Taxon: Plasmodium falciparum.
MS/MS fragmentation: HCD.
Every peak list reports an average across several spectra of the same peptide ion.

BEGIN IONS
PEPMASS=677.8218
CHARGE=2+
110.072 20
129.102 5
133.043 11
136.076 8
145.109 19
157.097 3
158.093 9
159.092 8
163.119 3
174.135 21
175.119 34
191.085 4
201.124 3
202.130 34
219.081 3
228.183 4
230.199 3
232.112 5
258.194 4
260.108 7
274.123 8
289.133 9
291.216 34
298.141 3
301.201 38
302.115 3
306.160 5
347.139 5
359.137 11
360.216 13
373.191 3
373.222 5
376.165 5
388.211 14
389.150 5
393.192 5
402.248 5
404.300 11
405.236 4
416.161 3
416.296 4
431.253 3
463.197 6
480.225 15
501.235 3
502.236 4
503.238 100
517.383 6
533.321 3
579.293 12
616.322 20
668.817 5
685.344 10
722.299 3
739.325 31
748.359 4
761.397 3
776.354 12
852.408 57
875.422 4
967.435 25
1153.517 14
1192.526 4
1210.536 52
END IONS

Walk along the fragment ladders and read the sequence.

For precursor m/z 677.8218 and charge 2+: neutral mass 1353.629 Da.

y ions, from the C-terminus, starting at water plus a proton (19.018):
y1 175.119: +156.101 = R
y2 306.160: +131.041 = M
y3 393.192: +87.032 = S
y4 480.225: +87.033 = S
y5 579.293: +99.068 = V
y ion 739.325: +160.032 = a gap, perhaps C + G
y ion 852.408: +113.083 = L/I
y ion 967.435: +115.027 = D
y ion 1153.517: +186.082 = W
Remaining mass between the last y ion and MH+: 201.12 = G with the terminal +144.10

The b-ion series, read from the N-terminus, with a start of 1.007 (one proton):
b1 202.130: +201.123 = G with the terminal +144.10
b2 388.211: +186.081 = W
b3 503.238: +115.027 = D
b4 616.322: +113.084 = L/I
b ion 776.354: +160.032 = a gap, perhaps C + G
b ion 875.422: +99.068 = V

Sequence with mass gaps: (itraq4)-GWDL<gap 160.032>VSSMR. Mass does not tell L from I, so L stands for either.

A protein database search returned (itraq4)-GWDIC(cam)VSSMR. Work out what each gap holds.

160.032 Da is C(cam), whose residues add up to 160.031.
Its calculated mass is 1353.629 Da, and the precursor gives 1353.629.

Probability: 0.99
Assignments: 133.043 C(cam) immonium; 145.109 intact tag; 158.093 y1-NH3; 159.092 W immonium; 174.135 a1; 175.119 y1; 191.085 SM-CO internal; 202.130 b1; 219.081 SM internal; 232.112 C(cam)V-CO internal; 260.108 C(cam)V internal; 274.123 IC(cam) internal; 289.133 y2-NH3; 302.115 WD internal; 306.160 y2; 347.139 C(cam)VS internal; 360.216 a2; 373.191 IC(cam)V internal; 376.165 y3-NH3; 388.211 b2; 389.150 DIC(cam) internal; 393.192 y3; 463.197 y4-NH3; 480.225 y4; 503.238 b3; 579.293 y5; 616.322 b4; 668.817 precursor-H2O 2+; 722.299 y6-NH3; 739.325 y6; 748.359 a5; 776.354 b5; 852.408 y7; 875.422 b6; 967.435 y8; 1153.517 y9